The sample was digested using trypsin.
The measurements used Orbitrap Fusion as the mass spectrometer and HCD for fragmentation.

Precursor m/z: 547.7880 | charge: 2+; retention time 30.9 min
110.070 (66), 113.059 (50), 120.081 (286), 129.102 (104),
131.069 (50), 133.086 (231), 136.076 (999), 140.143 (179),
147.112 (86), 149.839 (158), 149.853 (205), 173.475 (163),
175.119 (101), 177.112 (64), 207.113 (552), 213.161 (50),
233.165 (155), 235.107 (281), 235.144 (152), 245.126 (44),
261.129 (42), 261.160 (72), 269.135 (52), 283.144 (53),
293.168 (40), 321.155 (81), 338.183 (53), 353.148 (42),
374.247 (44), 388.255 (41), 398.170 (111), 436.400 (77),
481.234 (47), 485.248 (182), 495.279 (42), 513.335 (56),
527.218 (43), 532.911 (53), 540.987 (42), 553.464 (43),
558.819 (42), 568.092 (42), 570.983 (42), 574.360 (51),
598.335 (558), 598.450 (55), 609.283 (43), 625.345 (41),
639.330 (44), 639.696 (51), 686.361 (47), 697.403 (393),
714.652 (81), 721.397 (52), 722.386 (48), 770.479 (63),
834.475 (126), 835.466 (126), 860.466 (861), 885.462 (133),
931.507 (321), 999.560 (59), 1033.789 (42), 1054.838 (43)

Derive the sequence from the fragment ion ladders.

For precursor m/z 547.7880 and charge 2+: neutral mass 1093.561 Da.

y series read C-terminus first; origin at water plus a proton (19.018):
y1 175.119: +156.101 = R
y2 338.183: +163.064 = Y
y3 485.248: +147.065 = F
y4 598.335: +113.087 = L/I
y5 697.403: +99.068 = V
y6 860.466: +163.063 = Y
y7 931.507: +71.041 = A
The gap from the last y ion to the whole peptide (MH+) is 163.06, which corresponds to Y

Reading the b ions from the N-terminus, with a proton (1.007) as the start:
b2 235.107: +234.100 = a gap that may be A + Y, or F + S, or H + P (this step gives no order)
b3 398.170: +163.063 = Y

Peptide: YAYVLFYR | calculated mass: 1093.560 Da. The steps do not tell L from I, so the letters chosen there are not shown by the ladders.

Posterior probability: 0.99
Explained peaks:
imm(Y): 136.076
y6: 860.466
y4: 598.335
a2: 207.113
y5: 697.403
y7: 931.507
imm(F): 120.081
b2: 235.107
y3: 485.248
int. LF-CO: 233.165
b3: 398.170
y1: 175.119
y2-NH3: 321.155
int. LF: 261.160
y2: 338.183
int. VL: 213.161